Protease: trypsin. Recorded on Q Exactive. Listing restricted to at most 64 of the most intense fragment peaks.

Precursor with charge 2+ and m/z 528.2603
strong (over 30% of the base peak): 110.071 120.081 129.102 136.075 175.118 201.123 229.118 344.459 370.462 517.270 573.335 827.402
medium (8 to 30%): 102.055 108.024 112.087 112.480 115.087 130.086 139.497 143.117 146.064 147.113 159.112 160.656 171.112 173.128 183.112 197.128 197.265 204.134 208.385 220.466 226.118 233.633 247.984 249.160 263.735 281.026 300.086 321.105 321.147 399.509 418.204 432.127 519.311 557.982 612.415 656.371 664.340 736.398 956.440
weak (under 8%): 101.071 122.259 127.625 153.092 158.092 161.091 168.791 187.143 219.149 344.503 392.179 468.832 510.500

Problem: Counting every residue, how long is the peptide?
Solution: 9 residues long.

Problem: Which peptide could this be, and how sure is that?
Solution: VEYFVEGGR
Certainty: secure, 99%

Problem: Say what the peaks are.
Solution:
136.075: immonium Y
201.123: a2
120.081: immonium F
827.402: y7
229.118: b2
175.118: y1
517.270: y5
418.204: y4
664.340: y6
112.087: immonium R-NH3
102.055: immonium E
956.440: y8
158.092: y1-NH3
392.179: b3

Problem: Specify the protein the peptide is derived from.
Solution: Glycerol-3-phosphate acyltransferase (plsB, P58130, Escherichia coli), residues 380 to 388.